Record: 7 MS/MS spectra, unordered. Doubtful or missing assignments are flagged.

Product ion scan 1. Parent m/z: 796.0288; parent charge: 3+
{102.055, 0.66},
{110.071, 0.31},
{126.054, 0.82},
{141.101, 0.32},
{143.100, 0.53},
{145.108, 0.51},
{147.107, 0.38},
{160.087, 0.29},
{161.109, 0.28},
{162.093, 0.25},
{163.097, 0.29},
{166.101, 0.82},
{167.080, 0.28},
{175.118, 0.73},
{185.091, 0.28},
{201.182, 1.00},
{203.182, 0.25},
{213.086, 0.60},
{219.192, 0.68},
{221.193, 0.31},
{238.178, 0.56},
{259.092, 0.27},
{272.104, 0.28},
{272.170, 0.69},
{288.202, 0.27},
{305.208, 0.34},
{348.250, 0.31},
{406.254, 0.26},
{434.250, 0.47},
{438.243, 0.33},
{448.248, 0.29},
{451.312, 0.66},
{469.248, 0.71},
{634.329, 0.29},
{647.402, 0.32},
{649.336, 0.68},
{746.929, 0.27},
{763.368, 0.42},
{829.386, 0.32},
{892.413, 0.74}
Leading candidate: (+304.21)-EAEEEISSPDFTPNPS(+79.97)PR [fairly confident, 90%]
Formula: C92[13C]7H153N25[15N]O40P; Order taken from the database: A2-E3, I6-S16
Peak annotations:
{102.055, 0.66} Imm-E,
{110.071, 0.31} n/a,
{126.054, 0.82} n/a,
{141.101, 0.32} n/a,
{143.100, 0.53} n/a,
{145.108, 0.51} n/a,
{147.107, 0.38} n/a,
{160.087, 0.29} n/a,
{161.109, 0.28} n/a,
{162.093, 0.25} n/a,
{163.097, 0.29} n/a,
{166.101, 0.82} n/a,
{167.080, 0.28} n/a,
{175.118, 0.73} y1,
{185.091, 0.28} n/a,
{201.182, 1.00} n/a,
{203.182, 0.25} n/a,
{213.086, 0.60} n/a,
{219.192, 0.68} n/a,
{221.193, 0.31} n/a,
{238.178, 0.56} n/a,
{259.092, 0.27} n/a,
{272.104, 0.28} n/a,
{272.170, 0.69} y2,
{288.202, 0.27} n/a,
{305.208, 0.34} intact tag,
{348.250, 0.31} n/a,
{406.254, 0.26} a1,
{434.250, 0.47} b1,
{438.243, 0.33} y4-H3PO4,
{448.248, 0.29} n/a,
{451.312, 0.66} n/a,
{469.248, 0.71} n/a,
{634.329, 0.29} b3,
{647.402, 0.32} n/a,
{649.336, 0.68} y6-H3PO4,
{746.929, 0.27} n/a,
{763.368, 0.42} b4,
{829.386, 0.32} n/a,
{892.413, 0.74} b5

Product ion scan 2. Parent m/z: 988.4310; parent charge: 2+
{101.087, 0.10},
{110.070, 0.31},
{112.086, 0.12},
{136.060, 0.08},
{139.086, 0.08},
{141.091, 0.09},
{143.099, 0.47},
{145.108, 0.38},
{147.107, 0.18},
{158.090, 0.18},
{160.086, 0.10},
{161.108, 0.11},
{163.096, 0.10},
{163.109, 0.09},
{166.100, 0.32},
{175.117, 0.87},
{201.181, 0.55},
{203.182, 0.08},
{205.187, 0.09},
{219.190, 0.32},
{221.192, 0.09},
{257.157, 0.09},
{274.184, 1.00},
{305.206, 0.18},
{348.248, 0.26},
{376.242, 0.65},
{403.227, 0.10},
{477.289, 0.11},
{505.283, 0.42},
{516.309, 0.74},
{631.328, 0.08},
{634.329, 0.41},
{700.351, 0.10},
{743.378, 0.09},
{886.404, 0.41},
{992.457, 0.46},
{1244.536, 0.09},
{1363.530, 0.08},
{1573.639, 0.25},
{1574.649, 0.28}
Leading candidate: (+304.21)-AEEHDYES(+79.97)DLEVR [confident, 99%]
Formula: C73[13C]7H123N21[15N]O34P; From protein: AT13886p (Dmel\CG30376, Q7JQU6); Order taken from the database: H4-D5, Y6-S8
Peak annotations:
{101.087, 0.10} n/a,
{110.070, 0.31} Imm-H,
{112.086, 0.12} Imm-R-NH3,
{136.060, 0.08} n/a,
{139.086, 0.08} n/a,
{141.091, 0.09} n/a,
{143.099, 0.47} n/a,
{145.108, 0.38} n/a,
{147.107, 0.18} n/a,
{158.090, 0.18} y1-NH3,
{160.086, 0.10} n/a,
{161.108, 0.11} n/a,
{163.096, 0.10} n/a,
{163.109, 0.09} n/a,
{166.100, 0.32} n/a,
{175.117, 0.87} y1,
{201.181, 0.55} n/a,
{203.182, 0.08} n/a,
{205.187, 0.09} n/a,
{219.190, 0.32} n/a,
{221.192, 0.09} n/a,
{257.157, 0.09} y2-NH3,
{274.184, 1.00} y2,
{305.206, 0.18} n/a,
{348.248, 0.26} a1,
{376.242, 0.65} b1,
{403.227, 0.10} y3,
{477.289, 0.11} a2,
{505.283, 0.42} b2,
{516.309, 0.74} y4,
{631.328, 0.08} y5,
{634.329, 0.41} b3,
{700.351, 0.10} y6-H3PO4,
{743.378, 0.09} n/a,
{886.404, 0.41} b5,
{992.457, 0.46} y8-H3PO4,
{1244.536, 0.09} y10-H3PO4,
{1363.530, 0.08} n/a,
{1573.639, 0.25} b10,
{1574.649, 0.28} b10 13C

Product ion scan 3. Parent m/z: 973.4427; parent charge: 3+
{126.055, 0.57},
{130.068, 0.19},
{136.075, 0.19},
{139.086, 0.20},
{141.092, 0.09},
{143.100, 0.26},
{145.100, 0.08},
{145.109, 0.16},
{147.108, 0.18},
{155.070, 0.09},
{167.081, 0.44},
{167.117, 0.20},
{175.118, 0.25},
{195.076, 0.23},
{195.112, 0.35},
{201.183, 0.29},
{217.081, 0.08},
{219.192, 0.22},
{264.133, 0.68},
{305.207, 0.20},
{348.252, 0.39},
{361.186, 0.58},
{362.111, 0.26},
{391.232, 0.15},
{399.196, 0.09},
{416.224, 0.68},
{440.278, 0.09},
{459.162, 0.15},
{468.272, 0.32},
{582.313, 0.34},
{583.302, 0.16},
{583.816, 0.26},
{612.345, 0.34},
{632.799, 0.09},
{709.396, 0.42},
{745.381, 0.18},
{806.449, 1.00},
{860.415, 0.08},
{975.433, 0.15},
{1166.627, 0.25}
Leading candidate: (+304.21)-YNYNDTETDFSPPPS(+79.97)PPPVPSGR [fairly confident, 90%]
Formula: C120[13C]7H185N31[15N]O45P; From protein: Transport and Golgi organization protein 1 (Tango1, Q9VMA7); Order taken from the database: N4-S11, P12-S15, P18-V19, P20-G22
Peak annotations:
{126.055, 0.57} n/a,
{130.068, 0.19} n/a,
{136.075, 0.19} Imm-Y,
{139.086, 0.20} n/a,
{141.092, 0.09} n/a,
{143.100, 0.26} n/a,
{145.100, 0.08} n/a,
{145.109, 0.16} n/a,
{147.108, 0.18} n/a,
{155.070, 0.09} n/a,
{167.081, 0.44} n/a,
{167.117, 0.20} int. PP-CO,
{175.118, 0.25} y1,
{195.076, 0.23} n/a,
{195.112, 0.35} int. PP,
{201.183, 0.29} n/a,
{217.081, 0.08} int. DT,
{219.192, 0.22} n/a,
{264.133, 0.68} n/a,
{305.207, 0.20} n/a,
{348.252, 0.39} n/a,
{361.186, 0.58} n/a,
{362.111, 0.26} int. PPS(+79.97),
{391.232, 0.15} int. PPPV,
{399.196, 0.09} y4-NH3,
{416.224, 0.68} y4,
{440.278, 0.09} a1,
{459.162, 0.15} int. PPPS(+79.97),
{468.272, 0.32} b1,
{582.313, 0.34} b2,
{583.302, 0.16} n/a,
{583.816, 0.26} y12-H3PO4++,
{612.345, 0.34} y6,
{632.799, 0.09} y12++,
{709.396, 0.42} y7,
{745.381, 0.18} b3,
{806.449, 1.00} y8,
{860.415, 0.08} n/a,
{975.433, 0.15} n/a,
{1166.627, 0.25} y12-H3PO4

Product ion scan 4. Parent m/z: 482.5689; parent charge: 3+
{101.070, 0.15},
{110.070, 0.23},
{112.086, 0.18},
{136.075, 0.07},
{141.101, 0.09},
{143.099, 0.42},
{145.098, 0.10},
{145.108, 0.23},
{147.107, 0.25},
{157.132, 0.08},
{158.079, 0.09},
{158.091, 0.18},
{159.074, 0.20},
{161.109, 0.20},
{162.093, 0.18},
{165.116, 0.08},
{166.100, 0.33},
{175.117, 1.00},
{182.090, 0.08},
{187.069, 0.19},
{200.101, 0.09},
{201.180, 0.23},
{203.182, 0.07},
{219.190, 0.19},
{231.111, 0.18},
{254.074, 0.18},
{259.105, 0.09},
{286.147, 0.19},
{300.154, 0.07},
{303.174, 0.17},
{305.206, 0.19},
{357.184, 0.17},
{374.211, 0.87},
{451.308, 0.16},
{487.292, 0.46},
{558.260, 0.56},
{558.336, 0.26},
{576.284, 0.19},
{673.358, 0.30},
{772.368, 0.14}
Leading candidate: (+304.21)-SS(+79.97)DVDALAQR [tentative, 55%]; (+304.21)-S(+79.97)SDVDALAQR [tentative, 40%]
Positional isomers that this scan does not fully resolve.
From protein: AT25266p (Tssk, Q9VE58)
Peak annotations, assuming the first:
{101.070, 0.15} Imm-Q,
{110.070, 0.23} n/a,
{112.086, 0.18} Imm-R-NH3,
{136.075, 0.07} n/a,
{141.101, 0.09} n/a,
{143.099, 0.42} n/a,
{145.098, 0.10} n/a,
{145.108, 0.23} n/a,
{147.107, 0.25} n/a,
{157.132, 0.08} n/a,
{158.079, 0.09} n/a,
{158.091, 0.18} y1-NH3,
{159.074, 0.20} int. DA-CO,
{161.109, 0.20} n/a,
{162.093, 0.18} n/a,
{165.116, 0.08} n/a,
{166.100, 0.33} n/a,
{175.117, 1.00} y1,
{182.090, 0.08} n/a,
{187.069, 0.19} int. DA,
{200.101, 0.09} int. AQ,
{201.180, 0.23} n/a,
{203.182, 0.07} n/a,
{219.190, 0.19} n/a,
{231.111, 0.18} n/a,
{254.074, 0.18} n/a,
{259.105, 0.09} n/a,
{286.147, 0.19} y2-NH3,
{300.154, 0.07} int. DAL,
{303.174, 0.17} y2,
{305.206, 0.19} n/a,
{357.184, 0.17} y3-NH3,
{374.211, 0.87} y3,
{451.308, 0.16} n/a,
{487.292, 0.46} y4,
{558.260, 0.56} n/a,
{558.336, 0.26} y5,
{576.284, 0.19} b3-H3PO4,
{673.358, 0.30} y6,
{772.368, 0.14} n/a

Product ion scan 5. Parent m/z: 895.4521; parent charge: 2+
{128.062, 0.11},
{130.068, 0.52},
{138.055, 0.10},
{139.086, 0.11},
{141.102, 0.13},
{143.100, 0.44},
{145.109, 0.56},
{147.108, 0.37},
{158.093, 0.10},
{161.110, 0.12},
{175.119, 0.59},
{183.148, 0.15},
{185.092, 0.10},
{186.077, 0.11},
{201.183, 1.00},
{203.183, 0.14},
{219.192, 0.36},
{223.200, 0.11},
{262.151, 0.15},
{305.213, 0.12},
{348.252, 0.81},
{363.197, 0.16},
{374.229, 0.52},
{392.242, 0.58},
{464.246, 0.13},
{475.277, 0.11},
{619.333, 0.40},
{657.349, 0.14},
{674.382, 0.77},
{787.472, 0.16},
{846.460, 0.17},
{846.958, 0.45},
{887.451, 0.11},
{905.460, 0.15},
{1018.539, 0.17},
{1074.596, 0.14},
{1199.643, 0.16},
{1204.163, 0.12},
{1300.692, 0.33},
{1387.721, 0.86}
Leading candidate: (+304.21)-STGS(+79.97)ASQLPITTSR [leaning, 65%]; (+304.21)-STGSAS(+79.97)QLPITTSR [doubtful, 30%]
Positional isomers that this scan does not fully resolve.
From protein: LD47671p (Dmel\CG9536, Q9VMD2)
Peak annotations, assuming the first:
{128.062, 0.11} n/a,
{130.068, 0.52} n/a,
{138.055, 0.10} n/a,
{139.086, 0.11} n/a,
{141.102, 0.13} n/a,
{143.100, 0.44} n/a,
{145.109, 0.56} n/a,
{147.108, 0.37} n/a,
{158.093, 0.10} y1-NH3,
{161.110, 0.12} n/a,
{175.119, 0.59} y1,
{183.148, 0.15} n/a,
{185.092, 0.10} n/a,
{186.077, 0.11} n/a,
{201.183, 1.00} n/a,
{203.183, 0.14} n/a,
{219.192, 0.36} n/a,
{223.200, 0.11} n/a,
{262.151, 0.15} y2,
{305.213, 0.12} intact tag,
{348.252, 0.81} n/a,
{363.197, 0.16} y3,
{374.229, 0.52} n/a,
{392.242, 0.58} b1,
{464.246, 0.13} y4,
{475.277, 0.11} b2-H2O,
{619.333, 0.40} b4-H3PO4,
{657.349, 0.14} y6-NH3,
{674.382, 0.77} y6,
{787.472, 0.16} y7,
{846.460, 0.17} precursor-H3PO4++,
{846.958, 0.45} n/a,
{887.451, 0.11} n/a,
{905.460, 0.15} b7-H3PO4,
{1018.539, 0.17} b8-H3PO4,
{1074.596, 0.14} n/a,
{1199.643, 0.16} y12-H3PO4,
{1204.163, 0.12} n/a,
{1300.692, 0.33} y13-H3PO4,
{1387.721, 0.86} n/a

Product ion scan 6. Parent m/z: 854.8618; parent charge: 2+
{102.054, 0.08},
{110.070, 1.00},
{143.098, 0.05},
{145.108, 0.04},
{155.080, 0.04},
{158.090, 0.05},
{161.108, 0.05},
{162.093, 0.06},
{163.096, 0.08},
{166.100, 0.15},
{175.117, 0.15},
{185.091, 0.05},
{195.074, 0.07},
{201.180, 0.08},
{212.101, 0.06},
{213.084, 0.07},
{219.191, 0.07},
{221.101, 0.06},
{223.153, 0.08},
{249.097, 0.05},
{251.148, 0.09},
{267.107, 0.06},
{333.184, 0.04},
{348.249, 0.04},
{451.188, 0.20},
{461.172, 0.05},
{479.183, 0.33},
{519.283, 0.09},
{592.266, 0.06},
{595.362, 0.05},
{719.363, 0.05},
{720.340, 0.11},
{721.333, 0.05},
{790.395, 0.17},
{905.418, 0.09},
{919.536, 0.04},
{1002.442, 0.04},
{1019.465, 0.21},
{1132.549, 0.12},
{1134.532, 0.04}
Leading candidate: (+42.01)-S(+79.97)TEHLNDAAESVSAR [leaning, 70%]; (+42.01)-ST(+79.97)EHLNDAAESVSAR [doubtful, 25%]
Positional isomers that this scan does not fully resolve.
Peak annotations, assuming the first:
{102.054, 0.08} Imm-E,
{110.070, 1.00} Imm-H,
{143.098, 0.05} n/a,
{145.108, 0.04} n/a,
{155.080, 0.04} n/a,
{158.090, 0.05} y1-NH3,
{161.108, 0.05} n/a,
{162.093, 0.06} n/a,
{163.096, 0.08} n/a,
{166.100, 0.15} n/a,
{175.117, 0.15} y1,
{185.091, 0.05} n/a,
{195.074, 0.07} n/a,
{201.180, 0.08} n/a,
{212.101, 0.06} n/a,
{213.084, 0.07} b2-H3PO4,
{219.191, 0.07} n/a,
{221.101, 0.06} n/a,
{223.153, 0.08} int. HL-CO,
{249.097, 0.05} int. EH-H2O,
{251.148, 0.09} int. HL,
{267.107, 0.06} int. EH,
{333.184, 0.04} y3,
{348.249, 0.04} n/a,
{451.188, 0.20} n/a,
{461.172, 0.05} n/a,
{479.183, 0.33} b4-H3PO4,
{519.283, 0.09} y5,
{592.266, 0.06} b5-H3PO4,
{595.362, 0.05} n/a,
{719.363, 0.05} y7,
{720.340, 0.11} n/a,
{721.333, 0.05} n/a,
{790.395, 0.17} y8,
{905.418, 0.09} y9,
{919.536, 0.04} n/a,
{1002.442, 0.04} y10-NH3,
{1019.465, 0.21} y10,
{1132.549, 0.12} y11,
{1134.532, 0.04} n/a

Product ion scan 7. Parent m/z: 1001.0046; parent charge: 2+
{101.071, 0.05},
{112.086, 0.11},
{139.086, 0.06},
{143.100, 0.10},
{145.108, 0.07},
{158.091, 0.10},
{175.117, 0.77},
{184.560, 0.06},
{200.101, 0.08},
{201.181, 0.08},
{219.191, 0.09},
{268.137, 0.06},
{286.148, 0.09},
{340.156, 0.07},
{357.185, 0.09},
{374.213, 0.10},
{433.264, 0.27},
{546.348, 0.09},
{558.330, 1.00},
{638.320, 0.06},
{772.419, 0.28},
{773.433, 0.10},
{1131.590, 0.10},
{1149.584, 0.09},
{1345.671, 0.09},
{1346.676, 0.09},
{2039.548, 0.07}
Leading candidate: (+304.21)-QLGTRS(+79.97)SDVDALAQR [doubtful, 35%]; (+304.21)-QLGTRSS(+79.97)DVDALAQR [doubtful, 30%]; (+304.21)-QLGT(+79.97)RSSDVDALAQR [doubtful, 20%]
Positional isomers that this scan does not fully resolve.
From protein: AT25266p (Tssk, Q9VE58)
Peak annotations, assuming the first:
{101.071, 0.05} Imm-Q,
{112.086, 0.11} Imm-R-NH3,
{139.086, 0.06} n/a,
{143.100, 0.10} n/a,
{145.108, 0.07} n/a,
{158.091, 0.10} y1-NH3,
{175.117, 0.77} y1,
{184.560, 0.06} n/a,
{200.101, 0.08} int. AQ,
{201.181, 0.08} n/a,
{219.191, 0.09} n/a,
{268.137, 0.06} n/a,
{286.148, 0.09} y2-NH3,
{340.156, 0.07} n/a,
{357.185, 0.09} y3-NH3,
{374.213, 0.10} y3,
{433.264, 0.27} b1,
{546.348, 0.09} b2,
{558.330, 1.00} y5,
{638.320, 0.06} n/a,
{772.419, 0.28} y7,
{773.433, 0.10} n/a,
{1131.590, 0.10} b8-H3PO4,
{1149.584, 0.09} n/a,
{1345.671, 0.09} b10-H3PO4,
{1346.676, 0.09} b10-H3PO4 13C,
{2039.548, 0.07} n/a

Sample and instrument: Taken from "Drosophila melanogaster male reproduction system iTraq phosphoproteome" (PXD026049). The sample analysed here came from Drosophila melanogaster. Male reproductive systems (testis, accessory gland, ejaculatory duct and bulb) dissected; proteins extracted, digested, iTRAQ-labelled, phosphopeptides enriched with TiO2; LC-MS/MS on Q Exactive HF. Conditions of this sample: material: male reproductive system (testis, accessory gland, ejaculatory duct, ejaculatory bulb); extract: TiO2 phosphopeptide enrichment; mixed conditions: Wolbachia wMel-infected and uninfected males, 3 replicates each. The proteins were cleaved with trypsin. Acquired on Q Exactive HF with HCD.